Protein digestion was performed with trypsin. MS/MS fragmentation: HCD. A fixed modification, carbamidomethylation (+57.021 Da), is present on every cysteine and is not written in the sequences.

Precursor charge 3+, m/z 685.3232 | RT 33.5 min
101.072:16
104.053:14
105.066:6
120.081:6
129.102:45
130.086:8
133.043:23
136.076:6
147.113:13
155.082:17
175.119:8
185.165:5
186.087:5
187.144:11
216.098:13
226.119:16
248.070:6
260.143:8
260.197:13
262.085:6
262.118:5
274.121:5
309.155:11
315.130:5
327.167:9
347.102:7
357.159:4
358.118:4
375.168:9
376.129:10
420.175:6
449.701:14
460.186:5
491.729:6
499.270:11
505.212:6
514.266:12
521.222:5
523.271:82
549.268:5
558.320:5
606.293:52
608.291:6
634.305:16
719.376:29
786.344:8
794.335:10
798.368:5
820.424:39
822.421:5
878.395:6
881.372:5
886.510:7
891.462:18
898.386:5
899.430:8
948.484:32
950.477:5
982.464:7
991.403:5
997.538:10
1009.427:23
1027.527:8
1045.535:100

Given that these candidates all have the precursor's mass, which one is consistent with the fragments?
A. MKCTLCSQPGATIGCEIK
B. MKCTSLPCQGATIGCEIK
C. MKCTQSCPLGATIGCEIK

Option A, MKCTLCSQPGATIGCEIK.

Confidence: 0.99
Annotation: 147.113 (y(1)) | 260.197 (y(2)) | 549.268 (y(4)) | 606.293 (y(5)) | 719.376 (y(6)) | 820.424 (y(7)) | 891.462 (y(8)) | 948.484 (y(9)) | 1045.535 (y(10)) | 523.271 (y(10)^2+) | 260.143 (b(2)) | 420.175 (b(3)) | 521.222 (b(4)) | 634.305 (b(5)) | 794.335 (b(6)) | 881.372 (b(7)) | 1009.427 (b(8)) | 505.212 (b(8)^2+) | 129.102 (y(1)-H2O) | 130.086 (y(1)-NH3) | 1027.527 (y(10)-H2O) | 514.266 (y(10)-H2O^2+) | 155.082 (internal PG) | 216.098 (internal SQ) | 226.119 (internal QP) | 248.070 (internal CS) | 262.085 (internal CT) | 274.121 (internal LC) | 327.167 (internal PGAT) | 347.102 (internal GCE) | 357.159 (internal CTL-H2O) | 358.118 (internal CSQ-H2O) | 375.168 (internal CTL) | 376.129 (internal CSQ) | 460.186 (internal IGCE) | 101.072 (imm(Q)) | 104.053 (imm(M)) | 133.043 (imm(C(cam)))